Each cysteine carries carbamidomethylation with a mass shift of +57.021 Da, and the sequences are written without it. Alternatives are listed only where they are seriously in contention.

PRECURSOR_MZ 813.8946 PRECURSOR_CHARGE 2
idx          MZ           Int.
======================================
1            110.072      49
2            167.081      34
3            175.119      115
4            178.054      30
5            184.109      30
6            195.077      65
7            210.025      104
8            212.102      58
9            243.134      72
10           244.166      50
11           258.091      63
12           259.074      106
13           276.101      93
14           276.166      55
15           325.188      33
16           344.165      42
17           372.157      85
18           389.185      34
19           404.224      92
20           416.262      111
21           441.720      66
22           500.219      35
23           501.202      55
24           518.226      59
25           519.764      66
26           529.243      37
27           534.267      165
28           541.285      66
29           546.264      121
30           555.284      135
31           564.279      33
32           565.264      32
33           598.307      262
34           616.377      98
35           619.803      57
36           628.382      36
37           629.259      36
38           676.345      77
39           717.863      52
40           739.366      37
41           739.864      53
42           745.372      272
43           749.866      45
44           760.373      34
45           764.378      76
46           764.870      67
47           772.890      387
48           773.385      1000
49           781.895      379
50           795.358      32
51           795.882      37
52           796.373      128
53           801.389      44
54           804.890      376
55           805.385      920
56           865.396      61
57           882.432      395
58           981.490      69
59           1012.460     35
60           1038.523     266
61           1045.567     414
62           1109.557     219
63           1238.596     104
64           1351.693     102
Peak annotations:
175.119	y1 +R
276.166	y2 +T
404.224	y3 +Q
541.285	y4 +H
598.307	y5 +G
745.372	y6 +F
882.432	y7 +H
441.720	y7^2
981.490	y8 +V
1038.523	y9 +G
519.764	y9^2
1109.557	y10 +A
555.284	y10^2
1238.596	y11 +E
619.803	y11^2
1351.693	y12 +L
676.345	y12^2
749.866	y13^2 +M(ox)
276.101	b2 +QM(ox)
389.185	b3 +L
518.226	b4 +E
717.863	y13-CH4SO^2
212.102	b2-CH4SO
258.091	b2-H2O
259.074	b2-NH3
325.188	b3-CH4SO
372.157	b3-NH3
500.219	b4-H2O
501.202	b4-NH3
629.259	b6-NH3
865.396	b8-NH3
1012.460	b9-NH3
781.895	prec-CH4SO^2
804.890	prec-H2O^2
805.385	prec-NH3^2
243.134	internal LE
110.072	imm. H
Sequences that fit:
  QM(ox)LEAGVHFGHQTR - 0.99
Modifications: oxidation on M2
Elemental formula: C69H107N23O21S
Explained intensity: 61%
Cleavages seen: 13 of 13
Source protein: Small ribosomal subunit protein uS2 (rpsB, Q2SWZ8)
Residues: 7-20
Neutral mass: 1625.775 Da
Residues whose order the peaks leave open: none

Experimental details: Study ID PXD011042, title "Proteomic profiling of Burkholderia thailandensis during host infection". The study covers Homo sapiens and Burkholderia thailandensis. Sample details: extract: total lysate (input); fraction: gel band 10. The protease here was trypsin. Analysis was carried out on Q Exactive.